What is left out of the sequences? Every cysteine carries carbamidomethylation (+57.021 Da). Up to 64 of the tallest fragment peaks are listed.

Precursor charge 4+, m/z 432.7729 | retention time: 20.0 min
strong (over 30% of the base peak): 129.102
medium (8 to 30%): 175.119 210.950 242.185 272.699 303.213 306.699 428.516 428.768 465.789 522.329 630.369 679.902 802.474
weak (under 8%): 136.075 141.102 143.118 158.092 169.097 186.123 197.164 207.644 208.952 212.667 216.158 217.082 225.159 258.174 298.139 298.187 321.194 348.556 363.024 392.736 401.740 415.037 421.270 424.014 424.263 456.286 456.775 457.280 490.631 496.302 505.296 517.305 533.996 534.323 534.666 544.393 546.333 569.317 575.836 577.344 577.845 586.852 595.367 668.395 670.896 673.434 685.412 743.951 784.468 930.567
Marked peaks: 175.119 = y1 +R, 303.213 = y2 +K, 216.158 = y3++ +K, 544.393 = y4 +L, 272.699 = y4++, 673.434 = y5 +E, 802.474 = y6 +E, 401.740 = y6++, 930.567 = y7 +K, 465.789 = y7++, 522.329 = y8++ +L, 348.556 = y8+++, 586.852 = y9++ +E, 630.369 = y10++ +S, 679.902 = y11++ +V, 743.951 = y12++ +K, 496.302 = y12+++, 533.996 = y13+++ +L, 242.185 = b2 +KL, 158.092 = y1-NH3, 207.644 = y3-NH3++, 784.468 = y6-H2O, 392.736 = y6-H2O++, 457.280 = y7-NH3++, 577.845 = y9-H2O++, 670.896 = y11-H2O++, 225.159 = b2-NH3, 668.395 = b6-NH3, 428.516 = precursor-NH3++++, 217.082 = int SE, 428.768 = precursor-NH3++++ iso1
Leading candidate: KLKVSELKEELKKR
Assignment confidence: 99%
Elemental formula: C77H142N22O22
Monoisotopic mass: 1727.0669 Da
Mass error: -2.5 ppm
Intensity explained: 50%
Species: Homo sapiens

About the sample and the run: Sample organism: Homo sapiens. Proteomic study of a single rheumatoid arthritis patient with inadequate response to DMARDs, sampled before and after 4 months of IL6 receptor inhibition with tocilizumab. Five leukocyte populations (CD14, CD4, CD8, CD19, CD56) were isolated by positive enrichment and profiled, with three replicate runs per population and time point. Peptides were produced with trypsin as the protease. Fragmentation was done with HCD.